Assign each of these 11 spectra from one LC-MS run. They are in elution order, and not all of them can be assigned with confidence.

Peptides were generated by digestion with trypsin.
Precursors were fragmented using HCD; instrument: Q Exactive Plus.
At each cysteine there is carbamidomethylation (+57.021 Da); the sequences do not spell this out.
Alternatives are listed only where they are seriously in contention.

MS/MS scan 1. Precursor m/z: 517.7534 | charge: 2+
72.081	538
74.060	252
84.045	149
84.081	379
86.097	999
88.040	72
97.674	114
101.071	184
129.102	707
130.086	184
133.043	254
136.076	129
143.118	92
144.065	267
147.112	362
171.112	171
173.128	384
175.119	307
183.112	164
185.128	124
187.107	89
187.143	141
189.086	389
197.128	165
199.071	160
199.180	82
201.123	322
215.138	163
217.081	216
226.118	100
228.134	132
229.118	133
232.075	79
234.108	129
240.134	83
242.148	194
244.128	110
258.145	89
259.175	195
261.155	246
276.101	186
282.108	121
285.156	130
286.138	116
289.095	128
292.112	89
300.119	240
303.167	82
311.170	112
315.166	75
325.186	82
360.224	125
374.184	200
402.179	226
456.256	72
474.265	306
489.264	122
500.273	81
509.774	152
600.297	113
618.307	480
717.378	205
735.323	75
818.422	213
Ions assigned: y1 +K at 147.112, y2 +N at 261.155, y3 +V at 360.224, y4 +E at 489.264, y5 +E at 618.307, y6 +V at 717.378, y7 +T at 818.422, b2 +DT at 217.081, y1-H2O at 129.102, y1-NH3 at 130.086, y2-NH3 at 244.128, y5-H2O at 600.297, b2-H2O at 199.071, b3-H2O at 300.119, a1 at 88.040, a2 at 189.086, immonium V at 72.081, immonium T at 74.060, immonium E-H2O at 84.045, immonium K-NH3 at 84.081
Leading candidate: DTTVEEVNK (prob. 99%)
Formula: C42H71N11O19; Calculated mass: 1033.4928 Da; Precursor mass error: -0.5 ppm; Matched intensity: 41%

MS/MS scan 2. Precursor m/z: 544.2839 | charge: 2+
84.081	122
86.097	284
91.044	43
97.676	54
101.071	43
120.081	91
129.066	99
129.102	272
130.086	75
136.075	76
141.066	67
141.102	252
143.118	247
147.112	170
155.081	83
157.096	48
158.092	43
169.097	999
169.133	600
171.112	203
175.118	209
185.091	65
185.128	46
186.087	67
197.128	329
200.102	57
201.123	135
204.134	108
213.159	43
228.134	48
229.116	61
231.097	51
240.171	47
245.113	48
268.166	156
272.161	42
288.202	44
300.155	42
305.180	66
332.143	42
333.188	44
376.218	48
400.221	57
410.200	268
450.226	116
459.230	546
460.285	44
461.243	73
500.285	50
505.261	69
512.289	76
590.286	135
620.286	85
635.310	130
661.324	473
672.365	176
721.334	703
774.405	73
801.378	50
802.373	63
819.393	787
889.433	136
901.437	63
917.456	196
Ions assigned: y1 +K at 147.112, y2 +G at 204.134, y3 +T at 305.180, y4 +A at 376.218, y5 +E at 505.261, y6 +D at 620.286, y7 +T at 721.334, y9 +PV at 917.456, y9++ at 459.230, b2 +VA at 171.112, b3 +P at 268.166, y1-H2O at 129.102, y1-NH3 at 130.086, y9-H2O++ at 450.226, a2 at 143.118, a3 at 240.171, immonium K-NH3 at 84.081
Leading candidate: VAPVTDEATGK (prob. 99%)
Formula: C46H78N12O18; Calculated mass: 1086.5557 Da; Precursor mass error: -2.3 ppm; Matched intensity: 32%

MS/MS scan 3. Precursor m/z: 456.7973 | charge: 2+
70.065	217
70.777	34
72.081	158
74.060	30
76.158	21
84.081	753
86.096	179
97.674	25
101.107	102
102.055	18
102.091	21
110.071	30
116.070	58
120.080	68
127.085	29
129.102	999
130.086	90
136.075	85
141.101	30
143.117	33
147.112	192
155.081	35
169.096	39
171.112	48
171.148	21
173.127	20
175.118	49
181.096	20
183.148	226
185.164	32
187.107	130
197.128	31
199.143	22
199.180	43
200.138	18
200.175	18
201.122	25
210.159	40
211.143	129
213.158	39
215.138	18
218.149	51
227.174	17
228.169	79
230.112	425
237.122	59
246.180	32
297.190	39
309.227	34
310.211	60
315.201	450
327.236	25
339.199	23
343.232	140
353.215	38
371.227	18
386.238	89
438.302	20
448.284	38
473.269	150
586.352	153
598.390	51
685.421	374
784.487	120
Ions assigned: y1 +K at 147.112, y2 +A at 218.149, y3 +P at 315.201, y4 +A at 386.238, y5 +S at 473.269, y6 +I at 586.352, y7 +V at 685.421, y8 +V at 784.487, b2 +KV at 228.169, b3 +V at 327.236, b6 +ISA at 598.390, y1-H2O at 129.102, y1-NH3 at 130.086, y2-H2O at 200.138, y2-NH3 at 201.122, y3-H2O at 297.190, b2-H2O at 210.159, b2-NH3 at 211.143, b3-H2O at 309.227, b3-NH3 at 310.211, a1 at 101.107, a2 at 200.175, parent-NH3++ at 448.284, AP-CO internal at 141.101, AP internal at 169.096, VV-CO internal at 171.148, VI-CO internal at 185.164, VV internal at 199.143, VI internal at 213.158, VISA internal at 371.227, immonium P at 70.065, immonium V at 72.081, immonium K-NH3 at 84.081, immonium L/I at 86.096
Leading candidate: KVVISAPAK (prob. 99%)
Formula: C42H77N11O11; Calculated mass: 911.5804 Da; Precursor mass error: -0.4 ppm; Matched intensity: 73%

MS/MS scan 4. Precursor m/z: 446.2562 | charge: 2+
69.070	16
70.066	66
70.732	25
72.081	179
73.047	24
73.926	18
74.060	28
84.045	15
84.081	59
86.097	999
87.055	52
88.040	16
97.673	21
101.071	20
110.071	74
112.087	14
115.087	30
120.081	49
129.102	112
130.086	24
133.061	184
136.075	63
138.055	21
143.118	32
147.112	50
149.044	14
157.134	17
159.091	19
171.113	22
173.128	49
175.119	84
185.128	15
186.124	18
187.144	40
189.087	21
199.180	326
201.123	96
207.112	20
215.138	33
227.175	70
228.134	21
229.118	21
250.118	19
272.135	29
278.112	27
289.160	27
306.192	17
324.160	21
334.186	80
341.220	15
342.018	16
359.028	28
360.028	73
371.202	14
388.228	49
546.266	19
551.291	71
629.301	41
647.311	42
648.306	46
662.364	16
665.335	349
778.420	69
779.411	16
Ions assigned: y1 +R at 175.119, y2 +N at 289.160, y3 +V at 388.228, y4 +Y at 551.291, y5 +N at 665.335, y6 +I at 778.420, b2 +II at 227.175, b3 +N at 341.220, y2-NH3 at 272.135, y3-NH3 at 371.202, y5-NH3 at 648.306, a2 at 199.180, IN internal at 228.134, NY-CO internal at 250.118, NY internal at 278.112, immonium V at 72.081, immonium L/I at 86.097, immonium N at 87.055, immonium R-NH3 at 112.087, immonium Y at 136.075
Leading candidate: IINYVNR (prob. 90%)
Formula: C40H66N12O11; Calculated mass: 890.4974 Da; Precursor mass error: +0.5 ppm; Matched intensity: 61%

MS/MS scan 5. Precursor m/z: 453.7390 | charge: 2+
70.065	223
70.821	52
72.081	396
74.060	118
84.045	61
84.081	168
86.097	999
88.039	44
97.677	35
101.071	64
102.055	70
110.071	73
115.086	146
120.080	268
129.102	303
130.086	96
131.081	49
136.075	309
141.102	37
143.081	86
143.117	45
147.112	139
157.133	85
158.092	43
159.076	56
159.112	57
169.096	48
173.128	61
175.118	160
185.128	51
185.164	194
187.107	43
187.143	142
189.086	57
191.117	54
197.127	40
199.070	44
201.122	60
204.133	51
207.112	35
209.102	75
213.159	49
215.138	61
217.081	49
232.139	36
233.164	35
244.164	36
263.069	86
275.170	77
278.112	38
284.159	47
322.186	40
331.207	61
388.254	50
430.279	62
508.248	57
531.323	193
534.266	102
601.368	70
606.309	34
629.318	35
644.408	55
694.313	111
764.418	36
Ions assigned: y1 +R at 175.118, y2 +G at 232.139, y3 +V at 331.207, y4 +V at 430.279, y5 +T at 531.323, y6 +I at 644.408, b2 +M[+15.9949]D at 263.069, y1-NH3 at 158.092, b2-CH4SO at 199.070, immonium V at 72.081, immonium T at 74.060, immonium L/I at 86.097, immonium D at 88.039
Leading candidate: M[+15.9949]DITVVGR (prob. 95%)
Formula: C37H67N11O13S; Calculated mass: 905.4641 Da; Precursor mass error: -0.7 ppm; Matched intensity: 35%

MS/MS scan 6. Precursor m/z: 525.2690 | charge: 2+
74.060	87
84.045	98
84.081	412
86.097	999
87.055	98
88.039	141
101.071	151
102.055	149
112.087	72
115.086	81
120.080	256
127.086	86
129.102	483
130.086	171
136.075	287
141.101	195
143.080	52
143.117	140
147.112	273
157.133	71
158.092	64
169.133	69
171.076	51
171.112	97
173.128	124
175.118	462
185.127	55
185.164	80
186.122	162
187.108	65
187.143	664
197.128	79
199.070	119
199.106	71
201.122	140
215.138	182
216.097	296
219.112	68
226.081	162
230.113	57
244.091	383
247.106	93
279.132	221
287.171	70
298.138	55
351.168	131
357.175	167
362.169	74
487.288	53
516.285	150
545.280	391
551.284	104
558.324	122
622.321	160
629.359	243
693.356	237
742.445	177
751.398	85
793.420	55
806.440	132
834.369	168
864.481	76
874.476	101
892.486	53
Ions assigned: y1 +K at 147.112, y3 +GM[+15.9949] at 351.168, y5 +SI at 551.284, y6 +A at 622.321, y7 +A at 693.356, y8 +L at 806.440, b2 +NE at 244.091, b3 +L at 357.175, y1-H2O at 129.102, y1-NH3 at 130.086, y3-CH4SO at 287.171, y5-CH4SO at 487.288, y6-CH4SO at 558.324, y7-CH4SO at 629.359, y8-CH4SO at 742.445, b2-H2O at 226.081, a1 at 87.055, a2 at 216.097, AAS internal at 230.113, immonium E-H2O at 84.045, immonium K-NH3 at 84.081, immonium L/I at 86.097, immonium E at 102.055
Leading candidate: NELAASIGM[+15.9949]K (prob. 90%)
Formula: C43H76N12O16S; Calculated mass: 1048.5223 Da; Precursor mass error: +1.1 ppm; Matched intensity: 48%

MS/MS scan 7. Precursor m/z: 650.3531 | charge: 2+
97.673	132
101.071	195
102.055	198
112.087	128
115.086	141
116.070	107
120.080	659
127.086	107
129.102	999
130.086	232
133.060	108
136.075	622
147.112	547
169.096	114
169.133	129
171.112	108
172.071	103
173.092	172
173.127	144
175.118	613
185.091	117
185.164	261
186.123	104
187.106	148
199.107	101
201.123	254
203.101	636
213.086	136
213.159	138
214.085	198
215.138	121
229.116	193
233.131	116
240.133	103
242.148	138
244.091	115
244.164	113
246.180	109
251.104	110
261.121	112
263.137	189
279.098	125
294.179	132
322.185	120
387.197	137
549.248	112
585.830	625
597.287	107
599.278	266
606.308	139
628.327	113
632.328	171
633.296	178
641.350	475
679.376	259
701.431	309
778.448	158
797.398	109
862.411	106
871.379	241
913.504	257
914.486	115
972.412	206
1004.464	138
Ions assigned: y1 +R at 175.118, y7 at 701.431, y9 +PD at 913.504, y11++ +TR at 585.830, b3 +ETR at 387.197, b5 +PD at 599.278, b2-H2O at 213.086, a1 at 102.055, a2 at 203.101, parent-H2O++ at 641.350, immonium R-NH3 at 112.087
Leading candidate: ETRPDVVIGTGR (prob. 35%) or something else (prob. 65%)

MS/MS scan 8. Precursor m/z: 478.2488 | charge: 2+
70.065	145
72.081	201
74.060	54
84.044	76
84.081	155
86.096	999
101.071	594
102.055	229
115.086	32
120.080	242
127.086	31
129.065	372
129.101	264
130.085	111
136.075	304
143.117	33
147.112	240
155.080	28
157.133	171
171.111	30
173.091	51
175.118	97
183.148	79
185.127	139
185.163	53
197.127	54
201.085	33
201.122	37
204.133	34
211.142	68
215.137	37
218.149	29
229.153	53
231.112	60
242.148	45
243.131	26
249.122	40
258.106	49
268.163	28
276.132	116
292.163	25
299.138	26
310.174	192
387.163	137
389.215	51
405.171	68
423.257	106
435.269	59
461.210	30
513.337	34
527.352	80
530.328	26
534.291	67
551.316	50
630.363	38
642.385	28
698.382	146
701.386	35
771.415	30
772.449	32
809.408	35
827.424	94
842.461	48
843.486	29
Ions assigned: y1 +K at 147.112, y2 +Y at 310.174, y3 +I at 423.257, y4 +Q at 551.316, y5 +F at 698.382, y6 +E at 827.424, b2 +GA at 129.065, b3 +E at 258.106, b4 +F at 405.171, y1-H2O at 129.101, y1-NH3 at 130.085, y2-H2O at 292.163, y4-NH3 at 534.291, y6-H2O at 809.408, b4-H2O at 387.163, a2 at 101.071, AE-CO internal at 173.091, AE internal at 201.085, QI internal at 242.148, FQ internal at 276.132, FQI internal at 389.215, immonium E-H2O at 84.044, immonium K-NH3 at 84.081, immonium L/I at 86.096, immonium E at 102.055, immonium F at 120.080, immonium Y at 136.075
Leading candidate: GAEFQIYK (prob. 95%)
Formula: C45H66N10O13; Calculated mass: 954.4811 Da; Precursor mass error: +2.1 ppm; Matched intensity: 70%

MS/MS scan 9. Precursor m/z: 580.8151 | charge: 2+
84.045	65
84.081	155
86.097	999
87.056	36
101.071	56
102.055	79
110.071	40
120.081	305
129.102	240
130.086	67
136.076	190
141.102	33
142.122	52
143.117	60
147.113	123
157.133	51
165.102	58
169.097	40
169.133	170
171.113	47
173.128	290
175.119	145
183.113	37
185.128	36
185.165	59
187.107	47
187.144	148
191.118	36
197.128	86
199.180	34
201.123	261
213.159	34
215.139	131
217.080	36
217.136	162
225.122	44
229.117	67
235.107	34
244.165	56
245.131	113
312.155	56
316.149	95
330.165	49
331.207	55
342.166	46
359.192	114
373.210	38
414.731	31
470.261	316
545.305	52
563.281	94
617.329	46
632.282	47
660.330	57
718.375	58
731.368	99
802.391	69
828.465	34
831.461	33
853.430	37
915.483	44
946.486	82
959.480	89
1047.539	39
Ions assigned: y1 +K at 147.113, y3 +PE at 373.210, y4 +P at 470.261, y5 +F at 617.329, y6 +T at 718.375, y7 +L at 831.461, y8 +D at 946.486, y9 +T at 1047.539, b2 +LT at 215.139, b3 +D at 330.165, y1-H2O at 129.102, y1-NH3 at 130.086, b2-H2O at 197.128, b3-H2O at 312.155, a2 at 187.144, DL-CO internal at 201.123, TD internal at 217.080, DL internal at 229.117, immonium E-H2O at 84.045, immonium K-NH3 at 84.081, immonium L/I at 86.097, immonium E at 102.055, immonium F at 120.081
Leading candidate: LTDLTFPPEK (prob. 99%)
Formula: C54H85N11O17; Calculated mass: 1159.6125 Da; Precursor mass error: +2.7 ppm; Matched intensity: 54%

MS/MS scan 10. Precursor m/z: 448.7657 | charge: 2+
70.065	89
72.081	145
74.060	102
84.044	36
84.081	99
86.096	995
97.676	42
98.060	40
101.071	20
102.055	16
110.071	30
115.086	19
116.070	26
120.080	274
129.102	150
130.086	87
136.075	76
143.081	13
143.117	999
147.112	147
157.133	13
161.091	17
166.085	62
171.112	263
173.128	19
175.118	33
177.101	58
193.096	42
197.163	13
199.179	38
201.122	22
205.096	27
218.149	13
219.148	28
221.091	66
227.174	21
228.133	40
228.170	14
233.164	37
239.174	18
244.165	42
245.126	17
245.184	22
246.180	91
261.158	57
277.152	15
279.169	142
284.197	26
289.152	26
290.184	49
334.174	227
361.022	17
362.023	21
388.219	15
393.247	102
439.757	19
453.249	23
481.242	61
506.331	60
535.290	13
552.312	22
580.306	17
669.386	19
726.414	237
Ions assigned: y1 +K at 147.112, y2 +V at 246.180, y3 +F at 393.247, y4 +L at 506.331, y6 +GY at 726.414, b2 +GL at 171.112, b3 +G at 228.133, y1-H2O at 129.102, y1-NH3 at 130.086, y2-H2O at 228.170, a2 at 143.117, parent-H2O++ at 439.757, GY-CO internal at 193.096, GY internal at 221.091, LF-CO internal at 233.164, LF internal at 261.158, YL internal at 277.152, LGY internal at 334.174, GYLF internal at 481.242, immonium V at 72.081, immonium K-NH3 at 84.081, immonium L/I at 86.096, immonium F at 120.080, immonium Y at 136.075
Leading candidate: GLGYLFVK (prob. 90%)
Formula: C45H69N9O10; Calculated mass: 895.5167 Da; Precursor mass error: +0.1 ppm; Matched intensity: 77%

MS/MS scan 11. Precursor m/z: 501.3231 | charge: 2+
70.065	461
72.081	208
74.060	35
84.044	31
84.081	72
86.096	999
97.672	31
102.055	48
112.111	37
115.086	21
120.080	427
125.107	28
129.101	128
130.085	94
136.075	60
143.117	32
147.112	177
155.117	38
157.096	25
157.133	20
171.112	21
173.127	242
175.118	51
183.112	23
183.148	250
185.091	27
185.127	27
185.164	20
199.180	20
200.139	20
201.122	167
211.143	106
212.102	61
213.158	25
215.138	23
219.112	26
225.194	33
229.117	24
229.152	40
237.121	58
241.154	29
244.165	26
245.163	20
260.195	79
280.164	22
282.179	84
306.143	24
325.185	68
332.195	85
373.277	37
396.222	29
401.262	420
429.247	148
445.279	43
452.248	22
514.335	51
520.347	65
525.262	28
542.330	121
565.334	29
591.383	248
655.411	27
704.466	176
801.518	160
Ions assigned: y1 +K at 147.112, y2 +I at 260.195, y3 +I at 373.277, y4 +F at 520.347, y5 +A at 591.383, y6 +L at 704.466, y7 +P at 801.518, y7++ at 401.262, b2 +LS at 201.122, y1-H2O at 129.101, y1-NH3 at 130.085, b2-H2O at 183.112, b3-H2O at 280.164, a2 at 173.127, SP-CO internal at 157.096, LA-CO internal at 157.133, PL-CO internal at 183.148, SP internal at 185.091, LA internal at 185.127, PL internal at 211.143, AF internal at 219.112, PLA internal at 282.179, LAF internal at 332.195, PLAF internal at 429.247, LAFI internal at 445.279, PLAFI internal at 542.330, PLAFII internal at 655.411, immonium P at 70.065, immonium K-NH3 at 84.081, immonium L/I at 86.096, immonium F at 120.080
Leading candidate: LSPLAFIIK (prob. 98%)
Formula: C50H84N10O11; Calculated mass: 1000.6321 Da; Precursor mass error: -0.5 ppm; Matched intensity: 79%